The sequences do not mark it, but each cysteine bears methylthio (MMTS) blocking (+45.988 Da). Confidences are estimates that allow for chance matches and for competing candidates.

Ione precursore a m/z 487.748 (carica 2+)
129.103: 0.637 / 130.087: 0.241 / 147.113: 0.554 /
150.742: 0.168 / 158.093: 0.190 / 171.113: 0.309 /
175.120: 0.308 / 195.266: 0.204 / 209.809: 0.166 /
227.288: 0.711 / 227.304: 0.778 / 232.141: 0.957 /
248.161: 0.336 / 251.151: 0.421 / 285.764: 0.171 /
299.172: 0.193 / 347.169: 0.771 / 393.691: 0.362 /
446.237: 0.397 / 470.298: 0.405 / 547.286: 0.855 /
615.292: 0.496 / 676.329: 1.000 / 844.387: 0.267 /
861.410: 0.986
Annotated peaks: 676.329 y6+, 861.410 y8+, 232.141 y2+, 547.286 y5+, 347.169 y3+, 446.237 y4+, 393.691 y7-H2O++, 171.113 b2+, 175.120 y1+, 844.387 y8-NH3+, 299.172 b3+, 158.093 y1-NH3+
Suggested sequence: LGQETVDGR (confidence 0.99)
Mods: none | Molecular formula: C39H67N13O16 | Explained intensity: 56% | Bonds covered: 8 of 8 | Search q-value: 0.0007 | Residues whose order the peaks leave open: none

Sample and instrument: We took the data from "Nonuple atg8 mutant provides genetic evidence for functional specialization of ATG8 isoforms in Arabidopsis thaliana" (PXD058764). Sample from Arabidopsis thaliana. Experimental condition: strain: Col-0; material: seedlings, 7-day-old; extract: streptavidin pull-down of biotinylated proteins, on-bead trypsin digest. Enzymatic digestion was performed using trypsin. Instrument = Orbitrap Exploris 480; fragmentation = HCD.